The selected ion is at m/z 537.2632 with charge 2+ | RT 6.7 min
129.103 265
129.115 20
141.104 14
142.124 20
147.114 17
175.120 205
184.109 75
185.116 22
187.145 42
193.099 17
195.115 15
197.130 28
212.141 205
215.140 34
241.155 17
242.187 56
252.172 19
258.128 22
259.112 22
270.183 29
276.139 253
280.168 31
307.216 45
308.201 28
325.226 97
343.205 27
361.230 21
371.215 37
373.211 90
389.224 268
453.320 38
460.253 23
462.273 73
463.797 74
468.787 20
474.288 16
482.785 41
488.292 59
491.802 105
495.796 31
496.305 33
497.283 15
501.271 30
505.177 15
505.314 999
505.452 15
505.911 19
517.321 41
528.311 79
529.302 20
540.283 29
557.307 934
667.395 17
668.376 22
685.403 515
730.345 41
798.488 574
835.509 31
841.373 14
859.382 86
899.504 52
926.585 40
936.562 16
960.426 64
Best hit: LTENDGAPEK (confidence 90%)
PTMs: none; Elemental formula: C44H72N12O19; Theoretical neutral mass: 1072.5037 Da; Precursor mass error: +7.6 ppm; Backbone bonds with an ion: 6 of 9; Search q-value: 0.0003; Protein: Chemotaxis protein (C3Y92_16490, A0A4P6HNC6); Protein positions: 133-142
Interpreted peaks: y1-H2O (129.103); y1 (147.114); a2 (187.145); b2-H2O (197.130); b2 (215.140); y3 (373.211); y5 (501.271); y7 (730.345); y8-H2O (841.373); y8 (859.382); y9 (960.426)
Probably co-isolated: M(+15.99)KLKPLGDR [z=2] - y1 (175.120); b2 (276.139); b3 (389.224); y4 (460.253); b4 (517.321); y5 (557.307); y6 (685.403); y7 (798.488); b8 (899.504); y8 (926.585)

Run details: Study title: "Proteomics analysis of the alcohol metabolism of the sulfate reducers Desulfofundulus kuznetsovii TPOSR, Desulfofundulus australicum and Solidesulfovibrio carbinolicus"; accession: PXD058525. The sample: material: cells; genotype: wild type; treatment: electron donor: ethanol; dose: 20 mM; medium: sulfate basal medium with cobalt and vitamin B12; time: mid-exponential phase. Proteins were proteolysed with trypsin. The peptide ions were fragmented by HCD; the mass spectrometer was Orbitrap Exploris 480.